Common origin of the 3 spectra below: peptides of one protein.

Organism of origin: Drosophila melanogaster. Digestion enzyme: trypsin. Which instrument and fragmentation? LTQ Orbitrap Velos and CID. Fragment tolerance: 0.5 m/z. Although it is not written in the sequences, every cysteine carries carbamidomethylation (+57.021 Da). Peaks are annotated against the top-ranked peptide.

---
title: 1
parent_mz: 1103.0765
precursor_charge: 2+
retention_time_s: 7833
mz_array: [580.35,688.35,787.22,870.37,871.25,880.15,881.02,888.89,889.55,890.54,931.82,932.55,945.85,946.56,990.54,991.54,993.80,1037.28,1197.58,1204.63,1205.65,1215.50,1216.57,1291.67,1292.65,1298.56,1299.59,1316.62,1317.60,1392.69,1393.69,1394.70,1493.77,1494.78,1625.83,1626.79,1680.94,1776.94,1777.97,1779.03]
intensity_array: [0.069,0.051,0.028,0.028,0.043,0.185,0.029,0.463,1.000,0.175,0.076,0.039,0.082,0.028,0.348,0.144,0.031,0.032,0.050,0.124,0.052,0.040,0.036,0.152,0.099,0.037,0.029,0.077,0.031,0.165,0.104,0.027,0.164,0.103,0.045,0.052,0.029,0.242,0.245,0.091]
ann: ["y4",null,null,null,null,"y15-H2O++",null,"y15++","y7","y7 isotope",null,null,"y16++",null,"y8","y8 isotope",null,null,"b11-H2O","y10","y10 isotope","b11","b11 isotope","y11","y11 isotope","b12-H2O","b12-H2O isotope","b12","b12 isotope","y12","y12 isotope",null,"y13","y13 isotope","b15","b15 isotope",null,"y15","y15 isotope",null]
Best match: SIDIPWTTSDVTPLVEIYR, 0.99

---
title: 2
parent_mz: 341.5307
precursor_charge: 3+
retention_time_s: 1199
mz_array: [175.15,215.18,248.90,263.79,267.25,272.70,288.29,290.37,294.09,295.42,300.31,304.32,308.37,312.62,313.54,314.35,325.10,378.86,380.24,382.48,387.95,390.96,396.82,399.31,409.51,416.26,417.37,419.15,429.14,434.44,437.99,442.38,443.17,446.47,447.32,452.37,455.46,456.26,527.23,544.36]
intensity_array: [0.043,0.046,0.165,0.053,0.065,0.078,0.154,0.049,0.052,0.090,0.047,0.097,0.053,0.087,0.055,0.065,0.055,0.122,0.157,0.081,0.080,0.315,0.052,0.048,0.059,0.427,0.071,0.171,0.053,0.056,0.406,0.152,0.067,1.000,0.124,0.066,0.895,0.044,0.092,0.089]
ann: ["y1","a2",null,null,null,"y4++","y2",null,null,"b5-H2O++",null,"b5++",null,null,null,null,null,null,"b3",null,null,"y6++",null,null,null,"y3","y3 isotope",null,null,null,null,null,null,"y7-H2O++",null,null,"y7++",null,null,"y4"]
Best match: LEHVQQLR, 0.99

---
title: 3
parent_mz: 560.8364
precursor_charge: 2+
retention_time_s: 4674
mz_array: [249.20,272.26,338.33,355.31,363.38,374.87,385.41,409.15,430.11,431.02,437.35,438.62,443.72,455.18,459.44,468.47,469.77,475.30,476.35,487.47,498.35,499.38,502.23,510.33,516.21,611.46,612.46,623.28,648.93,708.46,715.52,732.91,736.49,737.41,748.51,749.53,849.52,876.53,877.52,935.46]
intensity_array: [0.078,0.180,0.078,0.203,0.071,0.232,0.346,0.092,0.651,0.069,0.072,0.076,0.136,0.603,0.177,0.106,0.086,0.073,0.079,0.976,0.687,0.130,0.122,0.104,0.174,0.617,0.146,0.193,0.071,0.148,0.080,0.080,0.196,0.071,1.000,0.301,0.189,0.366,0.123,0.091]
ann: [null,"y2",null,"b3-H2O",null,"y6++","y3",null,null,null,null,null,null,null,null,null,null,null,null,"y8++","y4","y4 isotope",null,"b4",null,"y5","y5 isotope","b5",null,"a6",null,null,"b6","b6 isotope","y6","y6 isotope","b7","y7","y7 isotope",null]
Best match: FPQHLLLPR, 0.99

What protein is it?
Fat-body protein 1 (Fbp1, Q04691).

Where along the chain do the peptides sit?
LEHVQQLR (106-113), SIDIPWTTSDVTPLVEIYR (901-919), FPQHLLLPR (946-954).

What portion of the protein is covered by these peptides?
Coverage: 36 of 1029 residues, 3%.